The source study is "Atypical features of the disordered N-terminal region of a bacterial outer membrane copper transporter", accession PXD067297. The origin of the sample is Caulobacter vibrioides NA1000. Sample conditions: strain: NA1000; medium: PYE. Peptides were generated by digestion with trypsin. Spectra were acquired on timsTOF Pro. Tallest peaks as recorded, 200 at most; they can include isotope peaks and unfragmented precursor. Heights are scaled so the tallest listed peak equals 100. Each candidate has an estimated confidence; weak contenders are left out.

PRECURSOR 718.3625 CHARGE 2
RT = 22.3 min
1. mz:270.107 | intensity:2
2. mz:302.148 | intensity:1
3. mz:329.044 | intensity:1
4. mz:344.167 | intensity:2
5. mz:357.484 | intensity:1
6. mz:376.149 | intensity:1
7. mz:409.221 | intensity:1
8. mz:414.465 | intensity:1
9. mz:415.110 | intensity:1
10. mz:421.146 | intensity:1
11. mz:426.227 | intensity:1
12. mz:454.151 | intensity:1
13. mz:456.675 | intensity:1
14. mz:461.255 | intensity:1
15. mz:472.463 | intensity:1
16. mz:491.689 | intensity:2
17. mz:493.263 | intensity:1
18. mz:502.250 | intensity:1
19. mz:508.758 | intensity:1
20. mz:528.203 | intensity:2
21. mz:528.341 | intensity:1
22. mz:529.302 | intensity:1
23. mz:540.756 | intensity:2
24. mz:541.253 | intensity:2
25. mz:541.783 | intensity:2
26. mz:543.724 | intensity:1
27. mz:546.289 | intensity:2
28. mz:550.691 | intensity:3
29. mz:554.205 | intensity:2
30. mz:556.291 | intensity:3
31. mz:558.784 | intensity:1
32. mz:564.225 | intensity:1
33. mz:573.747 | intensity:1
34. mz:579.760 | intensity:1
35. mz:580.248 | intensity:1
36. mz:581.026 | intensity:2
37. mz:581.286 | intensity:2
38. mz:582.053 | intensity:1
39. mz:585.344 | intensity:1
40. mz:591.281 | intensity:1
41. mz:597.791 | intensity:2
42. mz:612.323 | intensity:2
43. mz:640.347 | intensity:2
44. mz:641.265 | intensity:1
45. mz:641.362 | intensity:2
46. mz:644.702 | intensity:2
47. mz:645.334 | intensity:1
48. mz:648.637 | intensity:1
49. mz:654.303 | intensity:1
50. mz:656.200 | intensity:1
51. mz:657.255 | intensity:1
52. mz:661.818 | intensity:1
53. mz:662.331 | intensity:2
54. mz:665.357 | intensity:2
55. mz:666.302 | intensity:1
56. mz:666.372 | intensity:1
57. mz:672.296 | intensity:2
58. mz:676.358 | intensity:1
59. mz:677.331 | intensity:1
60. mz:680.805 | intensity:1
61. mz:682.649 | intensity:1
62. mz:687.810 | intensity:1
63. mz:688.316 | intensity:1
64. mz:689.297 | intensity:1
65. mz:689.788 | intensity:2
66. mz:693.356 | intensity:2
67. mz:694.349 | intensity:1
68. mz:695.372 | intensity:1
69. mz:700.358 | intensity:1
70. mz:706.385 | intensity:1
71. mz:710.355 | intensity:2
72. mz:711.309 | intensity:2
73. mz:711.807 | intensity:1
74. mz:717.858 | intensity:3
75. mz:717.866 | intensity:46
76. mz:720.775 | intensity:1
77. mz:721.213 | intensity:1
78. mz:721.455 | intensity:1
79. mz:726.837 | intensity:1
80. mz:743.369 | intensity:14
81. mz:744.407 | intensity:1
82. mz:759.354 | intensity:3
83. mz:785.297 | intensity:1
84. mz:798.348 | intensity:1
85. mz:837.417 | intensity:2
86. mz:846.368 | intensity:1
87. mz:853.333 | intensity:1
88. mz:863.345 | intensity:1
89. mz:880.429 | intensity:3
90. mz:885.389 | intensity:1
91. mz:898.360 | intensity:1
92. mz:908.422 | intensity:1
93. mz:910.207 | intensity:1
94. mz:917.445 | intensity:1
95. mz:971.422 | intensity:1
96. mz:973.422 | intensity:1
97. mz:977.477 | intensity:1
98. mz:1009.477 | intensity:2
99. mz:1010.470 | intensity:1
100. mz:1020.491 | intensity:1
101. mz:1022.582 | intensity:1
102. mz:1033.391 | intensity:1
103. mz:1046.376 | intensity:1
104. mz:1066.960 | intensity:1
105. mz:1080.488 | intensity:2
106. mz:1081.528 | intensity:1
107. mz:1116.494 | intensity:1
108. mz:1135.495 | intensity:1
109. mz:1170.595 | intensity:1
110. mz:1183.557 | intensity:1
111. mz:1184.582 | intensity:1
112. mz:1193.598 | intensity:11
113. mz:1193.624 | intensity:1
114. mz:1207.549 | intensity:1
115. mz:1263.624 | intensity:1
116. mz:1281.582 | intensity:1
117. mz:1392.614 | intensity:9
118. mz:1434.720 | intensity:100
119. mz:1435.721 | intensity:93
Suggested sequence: IEIAEHPADEVGR - 99%
Chemical formula: C61H98N18O22
Calculated monoisotopic mass: 1434.7103 Da
Explained intensity: 33%
Taxon: Caulobacter vibrioides
Observed mass: 1434.710 Da
Order not shown by the fragments: P7-R13
Assignments: 540.756 -> y10++, 541.253 -> y10++ isotope, 556.291 -> b5, 661.818 -> y12++, 665.357 -> a6, 693.356 -> b6, 743.369 -> y7, 880.429 -> y8, 1009.477 -> y9, 1080.488 -> y10, 1193.598 -> y11, 1435.721 -> prec